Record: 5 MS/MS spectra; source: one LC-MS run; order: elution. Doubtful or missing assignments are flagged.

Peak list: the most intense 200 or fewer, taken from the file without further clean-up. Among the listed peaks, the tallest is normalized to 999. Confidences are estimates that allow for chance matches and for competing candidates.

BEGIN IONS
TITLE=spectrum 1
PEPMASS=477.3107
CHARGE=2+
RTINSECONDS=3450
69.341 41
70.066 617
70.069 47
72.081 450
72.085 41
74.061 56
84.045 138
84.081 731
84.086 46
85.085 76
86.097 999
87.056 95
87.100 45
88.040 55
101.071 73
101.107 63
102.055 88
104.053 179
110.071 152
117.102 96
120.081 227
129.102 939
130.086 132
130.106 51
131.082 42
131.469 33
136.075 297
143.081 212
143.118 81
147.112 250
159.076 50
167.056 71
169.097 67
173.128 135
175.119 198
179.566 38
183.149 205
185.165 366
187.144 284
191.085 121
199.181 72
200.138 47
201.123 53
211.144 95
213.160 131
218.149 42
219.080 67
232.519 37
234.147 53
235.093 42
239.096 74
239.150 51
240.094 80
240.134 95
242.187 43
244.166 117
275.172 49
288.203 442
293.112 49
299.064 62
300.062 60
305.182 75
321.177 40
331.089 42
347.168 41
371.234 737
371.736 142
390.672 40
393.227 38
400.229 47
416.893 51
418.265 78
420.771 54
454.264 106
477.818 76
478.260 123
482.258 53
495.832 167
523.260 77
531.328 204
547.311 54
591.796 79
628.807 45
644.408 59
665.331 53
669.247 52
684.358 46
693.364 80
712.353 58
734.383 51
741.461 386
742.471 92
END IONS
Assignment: IVPIKDIR [0.85]
Precursor error: -0.1 ppm; Order not shown by the fragments: K5-D6
Fragment assignments: 70.066 [P immonium] | 72.081 [V immonium] | 84.081 [K-NH3 immonium] | 85.085 [K-NH3 immonium isotope] | 86.097 [L/I immonium] | 87.100 [L/I immonium isotope] | 88.040 [D immonium] | 101.107 [K immonium] | 175.119 [y1] | 185.165 [a2] | 213.160 [b2] | 288.203 [y2] | 371.234 [y6²⁺] | 371.736 [y6²⁺ isotope] | 420.771 [y7²⁺] | 454.264 [int(PIKD)] | 531.328 [y4] | 644.408 [y5] | 741.461 [y6] | 742.471 [y6 isotope]

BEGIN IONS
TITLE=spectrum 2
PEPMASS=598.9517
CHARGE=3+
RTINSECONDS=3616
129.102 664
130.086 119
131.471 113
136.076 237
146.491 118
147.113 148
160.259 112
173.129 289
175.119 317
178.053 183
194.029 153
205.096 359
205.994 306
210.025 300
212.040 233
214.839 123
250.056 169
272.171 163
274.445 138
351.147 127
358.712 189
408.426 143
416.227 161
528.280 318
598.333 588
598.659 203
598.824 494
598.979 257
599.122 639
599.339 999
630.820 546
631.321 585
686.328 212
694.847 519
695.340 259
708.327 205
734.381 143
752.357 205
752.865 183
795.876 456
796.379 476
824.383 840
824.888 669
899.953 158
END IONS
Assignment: no reliable match

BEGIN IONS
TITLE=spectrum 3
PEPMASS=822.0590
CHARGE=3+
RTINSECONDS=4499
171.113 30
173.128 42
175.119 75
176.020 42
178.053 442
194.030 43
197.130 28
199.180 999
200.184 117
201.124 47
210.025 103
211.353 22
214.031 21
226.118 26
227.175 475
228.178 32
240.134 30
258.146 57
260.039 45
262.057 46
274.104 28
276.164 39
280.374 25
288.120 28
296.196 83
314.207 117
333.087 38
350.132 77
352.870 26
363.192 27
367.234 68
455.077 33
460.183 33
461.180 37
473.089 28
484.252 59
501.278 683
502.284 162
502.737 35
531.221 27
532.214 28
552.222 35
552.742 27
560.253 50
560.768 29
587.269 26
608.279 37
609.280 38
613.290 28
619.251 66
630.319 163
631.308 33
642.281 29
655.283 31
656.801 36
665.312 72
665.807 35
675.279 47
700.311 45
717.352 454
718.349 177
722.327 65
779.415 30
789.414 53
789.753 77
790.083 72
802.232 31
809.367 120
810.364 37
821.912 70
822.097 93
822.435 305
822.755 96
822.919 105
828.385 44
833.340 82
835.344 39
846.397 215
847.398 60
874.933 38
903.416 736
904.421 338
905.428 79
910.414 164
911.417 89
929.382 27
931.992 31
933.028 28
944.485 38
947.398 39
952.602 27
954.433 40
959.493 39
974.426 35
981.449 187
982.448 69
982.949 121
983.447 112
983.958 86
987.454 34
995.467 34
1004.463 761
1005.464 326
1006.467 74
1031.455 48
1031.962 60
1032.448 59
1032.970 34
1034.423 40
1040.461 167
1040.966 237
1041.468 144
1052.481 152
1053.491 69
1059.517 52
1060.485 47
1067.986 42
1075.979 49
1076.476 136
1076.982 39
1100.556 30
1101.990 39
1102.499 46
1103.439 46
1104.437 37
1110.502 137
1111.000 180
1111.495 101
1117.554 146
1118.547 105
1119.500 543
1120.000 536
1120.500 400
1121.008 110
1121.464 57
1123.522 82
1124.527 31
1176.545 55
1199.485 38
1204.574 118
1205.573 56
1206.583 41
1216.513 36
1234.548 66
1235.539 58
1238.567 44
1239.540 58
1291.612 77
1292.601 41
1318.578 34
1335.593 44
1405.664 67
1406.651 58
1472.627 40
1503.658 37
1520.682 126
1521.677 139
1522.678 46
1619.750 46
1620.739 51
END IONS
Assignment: unidentified

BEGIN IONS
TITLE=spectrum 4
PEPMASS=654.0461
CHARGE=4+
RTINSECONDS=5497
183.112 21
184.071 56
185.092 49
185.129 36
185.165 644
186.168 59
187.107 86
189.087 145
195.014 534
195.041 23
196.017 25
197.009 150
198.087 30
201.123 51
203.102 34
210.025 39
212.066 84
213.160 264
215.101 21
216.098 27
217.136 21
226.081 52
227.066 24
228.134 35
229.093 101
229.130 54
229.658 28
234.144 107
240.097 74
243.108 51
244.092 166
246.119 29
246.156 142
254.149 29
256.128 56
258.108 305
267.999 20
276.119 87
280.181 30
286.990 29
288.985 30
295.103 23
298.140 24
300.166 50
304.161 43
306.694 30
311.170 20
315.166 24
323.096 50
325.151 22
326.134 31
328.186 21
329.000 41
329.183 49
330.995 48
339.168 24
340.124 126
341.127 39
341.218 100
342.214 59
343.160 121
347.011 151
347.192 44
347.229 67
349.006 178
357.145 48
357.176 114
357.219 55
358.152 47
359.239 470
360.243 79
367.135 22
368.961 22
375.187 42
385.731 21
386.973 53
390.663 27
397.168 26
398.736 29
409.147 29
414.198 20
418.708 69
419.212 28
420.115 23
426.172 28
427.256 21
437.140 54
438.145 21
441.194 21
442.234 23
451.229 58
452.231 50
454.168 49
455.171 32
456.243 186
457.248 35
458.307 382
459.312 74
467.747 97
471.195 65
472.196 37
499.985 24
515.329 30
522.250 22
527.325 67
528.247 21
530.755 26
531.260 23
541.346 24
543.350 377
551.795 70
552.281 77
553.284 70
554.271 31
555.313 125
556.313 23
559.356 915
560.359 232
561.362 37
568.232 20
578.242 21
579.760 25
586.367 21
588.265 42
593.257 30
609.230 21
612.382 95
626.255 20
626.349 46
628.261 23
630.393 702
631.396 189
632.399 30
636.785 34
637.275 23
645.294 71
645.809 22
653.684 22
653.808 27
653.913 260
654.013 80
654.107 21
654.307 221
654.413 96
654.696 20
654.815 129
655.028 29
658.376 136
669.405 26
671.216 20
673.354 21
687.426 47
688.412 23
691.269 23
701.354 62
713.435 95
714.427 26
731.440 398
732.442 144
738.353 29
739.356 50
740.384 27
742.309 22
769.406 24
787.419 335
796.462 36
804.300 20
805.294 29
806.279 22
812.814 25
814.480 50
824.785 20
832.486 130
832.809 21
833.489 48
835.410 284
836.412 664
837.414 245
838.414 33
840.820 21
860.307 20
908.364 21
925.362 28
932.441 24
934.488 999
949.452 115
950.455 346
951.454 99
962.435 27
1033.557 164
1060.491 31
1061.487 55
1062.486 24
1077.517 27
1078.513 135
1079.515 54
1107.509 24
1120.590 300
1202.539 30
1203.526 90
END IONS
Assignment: no peptide assigned

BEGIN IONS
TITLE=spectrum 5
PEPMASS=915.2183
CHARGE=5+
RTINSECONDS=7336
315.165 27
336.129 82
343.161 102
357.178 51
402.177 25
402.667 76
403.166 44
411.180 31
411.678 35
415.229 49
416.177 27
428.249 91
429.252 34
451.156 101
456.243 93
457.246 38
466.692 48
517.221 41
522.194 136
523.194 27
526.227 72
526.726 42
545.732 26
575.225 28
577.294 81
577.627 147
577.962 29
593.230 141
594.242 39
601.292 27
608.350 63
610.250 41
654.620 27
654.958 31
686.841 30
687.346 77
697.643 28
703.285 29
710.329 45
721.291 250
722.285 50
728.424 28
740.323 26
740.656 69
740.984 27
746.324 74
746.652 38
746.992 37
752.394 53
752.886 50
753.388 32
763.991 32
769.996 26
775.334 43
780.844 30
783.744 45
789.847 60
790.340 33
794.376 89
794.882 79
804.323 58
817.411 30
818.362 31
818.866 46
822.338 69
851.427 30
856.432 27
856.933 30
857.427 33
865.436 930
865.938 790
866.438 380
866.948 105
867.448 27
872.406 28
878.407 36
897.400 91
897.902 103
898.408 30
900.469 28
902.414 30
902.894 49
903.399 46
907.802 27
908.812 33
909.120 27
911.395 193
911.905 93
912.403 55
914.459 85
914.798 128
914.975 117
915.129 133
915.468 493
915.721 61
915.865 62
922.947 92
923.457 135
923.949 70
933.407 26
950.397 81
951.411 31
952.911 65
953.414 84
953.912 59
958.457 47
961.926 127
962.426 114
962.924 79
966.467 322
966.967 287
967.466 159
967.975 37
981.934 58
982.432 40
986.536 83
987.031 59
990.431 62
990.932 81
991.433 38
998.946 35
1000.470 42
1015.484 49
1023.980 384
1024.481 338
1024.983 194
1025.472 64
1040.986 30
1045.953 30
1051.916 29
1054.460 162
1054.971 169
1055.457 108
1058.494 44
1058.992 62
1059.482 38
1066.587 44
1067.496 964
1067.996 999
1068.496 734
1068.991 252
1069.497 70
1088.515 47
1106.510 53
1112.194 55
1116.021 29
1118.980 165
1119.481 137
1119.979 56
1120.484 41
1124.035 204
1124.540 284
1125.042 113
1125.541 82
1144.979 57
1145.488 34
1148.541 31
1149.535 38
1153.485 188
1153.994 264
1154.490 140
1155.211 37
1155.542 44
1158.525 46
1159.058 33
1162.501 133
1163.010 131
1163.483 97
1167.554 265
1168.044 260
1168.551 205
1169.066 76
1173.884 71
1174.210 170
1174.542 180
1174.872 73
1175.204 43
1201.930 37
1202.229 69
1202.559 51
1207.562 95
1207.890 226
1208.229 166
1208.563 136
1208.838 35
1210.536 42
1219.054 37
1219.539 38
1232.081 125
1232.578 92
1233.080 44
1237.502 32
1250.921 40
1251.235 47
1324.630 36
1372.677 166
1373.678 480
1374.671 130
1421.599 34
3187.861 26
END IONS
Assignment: no confident match

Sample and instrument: Species listed for the study: Homo sapiens and Mus musculus. The proteins were cleaved with trypsin. Mass spectrometer used: Q Exactive.